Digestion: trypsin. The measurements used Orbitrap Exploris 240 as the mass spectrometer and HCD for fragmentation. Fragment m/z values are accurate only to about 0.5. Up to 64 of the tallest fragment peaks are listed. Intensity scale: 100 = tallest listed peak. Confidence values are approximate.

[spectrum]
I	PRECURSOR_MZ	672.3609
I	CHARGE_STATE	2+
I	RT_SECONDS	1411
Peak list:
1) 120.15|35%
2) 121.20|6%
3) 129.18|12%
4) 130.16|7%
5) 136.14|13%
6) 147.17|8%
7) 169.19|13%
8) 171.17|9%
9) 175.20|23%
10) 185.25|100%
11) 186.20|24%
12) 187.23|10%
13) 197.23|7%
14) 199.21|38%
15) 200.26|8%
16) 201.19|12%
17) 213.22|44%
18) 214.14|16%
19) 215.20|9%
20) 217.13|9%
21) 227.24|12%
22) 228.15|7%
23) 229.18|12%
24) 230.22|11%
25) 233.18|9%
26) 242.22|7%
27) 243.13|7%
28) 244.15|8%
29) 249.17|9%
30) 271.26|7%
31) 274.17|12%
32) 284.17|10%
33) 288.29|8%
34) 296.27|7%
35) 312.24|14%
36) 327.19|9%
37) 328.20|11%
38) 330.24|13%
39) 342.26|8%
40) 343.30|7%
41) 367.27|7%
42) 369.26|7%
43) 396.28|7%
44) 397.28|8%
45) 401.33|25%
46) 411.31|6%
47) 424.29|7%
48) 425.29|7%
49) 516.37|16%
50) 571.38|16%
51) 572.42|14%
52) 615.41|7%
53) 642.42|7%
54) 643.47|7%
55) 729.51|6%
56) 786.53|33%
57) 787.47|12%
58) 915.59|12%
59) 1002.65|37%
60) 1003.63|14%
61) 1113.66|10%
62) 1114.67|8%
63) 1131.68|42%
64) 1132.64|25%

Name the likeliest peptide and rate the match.
LVESEGNVDIIR
Assignment confidence: 99%
Lower-ranked matches: -

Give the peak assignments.
y1 at 175.20, a2 at 185.25, b2 at 213.22, y2-NH3 at 271.26, y2 at 288.29, b3 at 342.26, y3 at 401.33, b4-H2O at 411.31, y4 at 516.37, y7 at 786.53, y7 isotope at 787.47, y8 at 915.59, y9 at 1002.65, y9 isotope at 1003.63, y10-H2O at 1113.66, y10 at 1131.68, y10 isotope at 1132.64